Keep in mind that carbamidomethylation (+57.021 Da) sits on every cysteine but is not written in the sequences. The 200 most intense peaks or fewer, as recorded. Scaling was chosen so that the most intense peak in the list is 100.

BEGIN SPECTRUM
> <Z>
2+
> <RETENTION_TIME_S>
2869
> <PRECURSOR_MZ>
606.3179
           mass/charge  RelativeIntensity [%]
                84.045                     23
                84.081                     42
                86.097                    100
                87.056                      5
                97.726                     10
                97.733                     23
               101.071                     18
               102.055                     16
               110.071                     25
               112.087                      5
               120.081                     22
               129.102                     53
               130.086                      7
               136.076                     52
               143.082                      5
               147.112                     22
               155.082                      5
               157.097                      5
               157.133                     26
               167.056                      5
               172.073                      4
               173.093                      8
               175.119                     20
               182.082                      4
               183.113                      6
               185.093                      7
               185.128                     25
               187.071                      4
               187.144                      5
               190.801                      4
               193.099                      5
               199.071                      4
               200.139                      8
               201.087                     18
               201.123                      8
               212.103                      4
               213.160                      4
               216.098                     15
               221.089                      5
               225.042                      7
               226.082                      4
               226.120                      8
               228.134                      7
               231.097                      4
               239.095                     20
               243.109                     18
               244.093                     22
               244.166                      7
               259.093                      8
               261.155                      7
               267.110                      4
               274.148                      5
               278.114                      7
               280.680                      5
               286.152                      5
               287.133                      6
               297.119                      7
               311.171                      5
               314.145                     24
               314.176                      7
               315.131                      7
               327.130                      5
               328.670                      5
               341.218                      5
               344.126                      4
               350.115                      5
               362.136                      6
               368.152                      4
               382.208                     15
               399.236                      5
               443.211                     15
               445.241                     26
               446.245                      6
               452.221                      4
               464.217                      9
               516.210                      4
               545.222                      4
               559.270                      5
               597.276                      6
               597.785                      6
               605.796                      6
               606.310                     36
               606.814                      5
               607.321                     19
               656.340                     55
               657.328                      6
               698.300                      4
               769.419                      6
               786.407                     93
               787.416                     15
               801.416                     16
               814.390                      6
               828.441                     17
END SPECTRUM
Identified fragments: 84.045 imm(E-H2O), 84.081 imm(K-NH3), 86.097 imm(L/I), 87.056 imm(N), 102.055 imm(E), 129.102 y1-H2O, 130.086 y1-NH3, 147.112 y1, 157.133 a2, 185.128 b2, 261.155 y2, 314.176 b3, 328.670 y6++, 443.211 b4, 445.241 y4, 446.245 y4 iso1, 656.340 y6, 769.419 y7
What it could be:
* LAEEIPNPSNK [99%]
Calculated monoisotopic mass: 1210.6194 Da
Error: +1.6 ppm
Matched intensity: 36%
Bond coverage: 7 of 10
Protein match: Importin-13 (Ipo13, Q8K0C1)
Residues whose order the peaks leave open: L1-A2, P6-N7, P8-S9

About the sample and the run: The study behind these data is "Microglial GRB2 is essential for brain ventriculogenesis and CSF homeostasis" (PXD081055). The biological material was derived from Mus musculus. Sample conditions: material: whole brain; genotype: microglia-specific Grb2 knockout (Cx3cr1-Cre Grb2 fl/fl); health: hydrocephalus. Cleavage enzyme: trypsin. These are HCD spectra acquired on Q Exactive Plus.